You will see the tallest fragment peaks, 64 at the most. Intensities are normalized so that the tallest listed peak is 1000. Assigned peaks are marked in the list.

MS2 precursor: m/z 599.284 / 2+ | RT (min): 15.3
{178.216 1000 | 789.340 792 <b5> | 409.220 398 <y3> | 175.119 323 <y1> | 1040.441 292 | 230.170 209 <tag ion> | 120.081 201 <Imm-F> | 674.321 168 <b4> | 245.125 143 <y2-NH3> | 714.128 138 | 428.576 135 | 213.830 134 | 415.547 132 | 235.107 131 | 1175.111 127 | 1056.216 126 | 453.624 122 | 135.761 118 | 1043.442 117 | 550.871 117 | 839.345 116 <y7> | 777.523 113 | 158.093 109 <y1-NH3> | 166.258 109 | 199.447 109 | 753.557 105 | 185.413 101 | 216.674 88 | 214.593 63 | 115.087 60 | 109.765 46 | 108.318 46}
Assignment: [TMT6plex]-EEGEDFSR, 0.95
Chemical formula: C47[13C]4H77N12[15N]O20
Matched intensity: 41%
Taxon: Mus musculus
Measured neutral mass: 1196.553 Da

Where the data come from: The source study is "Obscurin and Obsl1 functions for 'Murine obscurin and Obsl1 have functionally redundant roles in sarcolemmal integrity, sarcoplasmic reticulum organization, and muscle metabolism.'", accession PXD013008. The sample was sourced from Mus musculus. Conditions of this sample: run type: fraction series; material: soleus muscle. Protease used: trypsin. Setup: LTQ Orbitrap Elite, HCD.